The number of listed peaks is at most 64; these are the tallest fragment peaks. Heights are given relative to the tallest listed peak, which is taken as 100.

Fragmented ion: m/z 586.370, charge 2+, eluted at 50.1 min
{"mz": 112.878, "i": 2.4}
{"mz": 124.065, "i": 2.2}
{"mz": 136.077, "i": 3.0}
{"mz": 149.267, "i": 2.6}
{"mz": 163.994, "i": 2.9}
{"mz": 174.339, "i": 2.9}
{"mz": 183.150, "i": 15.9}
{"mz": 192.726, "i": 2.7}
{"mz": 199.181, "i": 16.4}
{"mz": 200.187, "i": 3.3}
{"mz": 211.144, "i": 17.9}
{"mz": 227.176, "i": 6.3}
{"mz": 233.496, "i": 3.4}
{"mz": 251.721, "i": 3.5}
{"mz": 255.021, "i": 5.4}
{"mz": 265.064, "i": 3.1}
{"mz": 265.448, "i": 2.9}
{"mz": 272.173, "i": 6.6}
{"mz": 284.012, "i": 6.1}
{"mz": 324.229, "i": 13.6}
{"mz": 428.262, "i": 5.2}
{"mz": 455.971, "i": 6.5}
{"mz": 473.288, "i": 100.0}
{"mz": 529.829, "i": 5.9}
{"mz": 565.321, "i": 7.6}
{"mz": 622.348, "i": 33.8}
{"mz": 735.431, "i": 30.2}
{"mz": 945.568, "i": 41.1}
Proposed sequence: ILPLLGHGVPR - confident
Modifications: none | Theoretical neutral mass: 1170.7237 Da | Intensity explained: 85% | Cleavages seen: 8 of 10 | Order taken from the database: G8-V9, P10-R11
Peak annotations:
* 473.288 = y9^2+
* 945.568 = y9
* 622.348 = y6
* 735.431 = y7
* 211.144 = LP internal
* 199.181 = a2
* 183.150 = LP-28 internal
* 324.229 = b3
* 565.321 = y5
* 272.173 = y2
* 227.176 = b2
* 529.829 = y10^2+
* 428.262 = y4

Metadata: Sample origin: Homo sapiens. Fragmentation: HCD.